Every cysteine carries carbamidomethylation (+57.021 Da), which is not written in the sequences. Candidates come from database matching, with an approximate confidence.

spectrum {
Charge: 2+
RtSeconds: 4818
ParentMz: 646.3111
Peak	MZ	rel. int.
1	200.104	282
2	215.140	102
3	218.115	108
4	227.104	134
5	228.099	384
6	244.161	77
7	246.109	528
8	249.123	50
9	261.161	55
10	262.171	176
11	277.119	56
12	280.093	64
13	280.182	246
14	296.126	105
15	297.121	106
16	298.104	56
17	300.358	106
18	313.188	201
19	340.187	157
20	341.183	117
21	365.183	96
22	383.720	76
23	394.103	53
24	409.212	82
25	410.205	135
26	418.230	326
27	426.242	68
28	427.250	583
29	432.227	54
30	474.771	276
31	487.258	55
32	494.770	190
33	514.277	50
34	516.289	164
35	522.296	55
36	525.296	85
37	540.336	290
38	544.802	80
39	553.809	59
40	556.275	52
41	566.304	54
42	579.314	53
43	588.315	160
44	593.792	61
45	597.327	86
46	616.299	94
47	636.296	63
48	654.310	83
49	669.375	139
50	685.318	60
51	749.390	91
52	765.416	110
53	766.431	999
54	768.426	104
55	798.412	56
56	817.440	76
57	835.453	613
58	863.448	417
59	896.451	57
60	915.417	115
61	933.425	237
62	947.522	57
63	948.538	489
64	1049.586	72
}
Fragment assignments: y_2 at 280.182 | y_3 at 427.250 | y_4 at 540.336 | y_5 at 669.375 | y_6 at 766.431 | y_6++ at 383.720 | y_7 at 933.425 | b_3 at 246.109 | y_2-H2O at 262.171 | y_7-H3PO4 at 835.453 | y_7-H2O at 915.417 | y_7-H3PO4++ at 418.230 | y_8-H3PO4 at 948.538 | y_8-H3PO4++ at 474.771 | y_9-H3PO4 at 1049.586 | y_9-H3PO4++ at 525.296 | y_10-H3PO4++ at 553.809 | y_10-H2O++ at 593.792 | b_3-H2O at 228.099 | b_4-H2O at 341.183 | b_7-H3PO4 at 654.310 | a_3 at 218.115 | precursor-H3PO4++ at 597.327 | int. TL at 215.140 | int. PE at 227.104 | int. FE-CO at 249.123 | int. IF at 261.161 | int. FE at 277.119 | int. PEI at 340.187 | int. S(ph)PE at 394.103 | int. PEIF at 487.258 | int. PEIFE at 616.299
Putative peptide: SGTLS(ph)PEIFEK(+4) (secure)
Modified residues: phosphorylation on S5 and a SILAC label on K11
Elemental formula: C54H83[2H]4N12O22P
Precursor error: +2.3 ppm
Share of listed intensity explained: 67%
Backbone bonds with an ion: 7 of 10
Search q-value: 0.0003
Measured neutral mass: 1290.608 Da
Order not shown by the fragments: S1-T3, E10-K11

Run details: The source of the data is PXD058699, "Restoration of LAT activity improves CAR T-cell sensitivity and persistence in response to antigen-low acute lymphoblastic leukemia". Biological source: Homo sapiens. For digestion, trypsin was used. How were the spectra acquired? On Q Exactive HF-X, using HCD.